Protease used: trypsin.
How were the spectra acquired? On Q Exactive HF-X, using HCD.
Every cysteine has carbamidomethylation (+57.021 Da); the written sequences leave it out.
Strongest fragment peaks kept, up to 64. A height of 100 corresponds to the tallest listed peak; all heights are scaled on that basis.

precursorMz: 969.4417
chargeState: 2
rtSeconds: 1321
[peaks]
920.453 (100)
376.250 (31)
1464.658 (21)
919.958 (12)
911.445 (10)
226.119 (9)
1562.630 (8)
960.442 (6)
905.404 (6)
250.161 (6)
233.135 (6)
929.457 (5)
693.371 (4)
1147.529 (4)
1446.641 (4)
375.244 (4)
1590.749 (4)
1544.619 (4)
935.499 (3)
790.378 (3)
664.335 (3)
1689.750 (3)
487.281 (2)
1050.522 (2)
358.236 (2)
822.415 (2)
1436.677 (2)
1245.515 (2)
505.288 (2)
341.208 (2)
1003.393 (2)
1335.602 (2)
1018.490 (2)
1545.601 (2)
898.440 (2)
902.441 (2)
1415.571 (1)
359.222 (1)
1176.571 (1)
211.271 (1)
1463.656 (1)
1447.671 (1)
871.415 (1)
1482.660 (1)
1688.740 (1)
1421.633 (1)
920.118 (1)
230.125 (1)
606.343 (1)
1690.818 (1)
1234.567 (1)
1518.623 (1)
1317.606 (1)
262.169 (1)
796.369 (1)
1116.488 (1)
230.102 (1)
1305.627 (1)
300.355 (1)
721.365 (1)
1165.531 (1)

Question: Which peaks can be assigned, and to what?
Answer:
* 376.250 = y3 +PQK[Label:2H(4)]
* 505.288 = y4 +E
* 606.343 = y5 +T
* 693.371 = y6 +S
* 822.415 = y7 +E
* 935.499 = y8 +I
* 1050.522 = y9 +D
* 1688.740 = y15
* 250.161 = b2 +SR[Label:13C(6)]
* 664.335 = b6
* 721.365 = b7 +G
* 1003.393 = b9 +S[Phospho]D
* 1116.488 = b10 +I
* 1245.515 = b11 +E
* 1562.630 = b14 +STE
* 262.169 = y2-NH3
* 358.236 = y3-H2O
* 359.222 = y3-NH3
* 487.281 = y4-H2O
* 1176.571 = y11-H3PO4
* 1305.627 = y12-H3PO4
* 1590.749 = y15-H3PO4
* 233.135 = b2-NH3
* 790.378 = b8-H3PO4
* 905.404 = b9-H3PO4
* 1018.490 = b10-H3PO4
* 1147.529 = b11-H3PO4
* 1234.567 = b12-H3PO4
* 1335.602 = b13-H3PO4
* 1415.571 = b13-H2O
* 1464.658 = b14-H3PO4
* 1544.619 = b14-H2O
* 1545.601 = b14-NH3
* 1689.750 = b16-H3PO4
* 920.453 = precursor-H3PO4++
* 960.442 = precursor-H2O++
* 226.119 = int PQ

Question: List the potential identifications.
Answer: SR[Label:13C(6)]PTSEGS[Phospho]DIESTEPQK[Label:2H(4)] (prob. 0.99)

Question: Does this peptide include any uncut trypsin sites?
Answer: No missed sites.

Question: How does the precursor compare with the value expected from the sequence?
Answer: The error is +1.5 ppm relative to the theoretical m/z of 969.4403.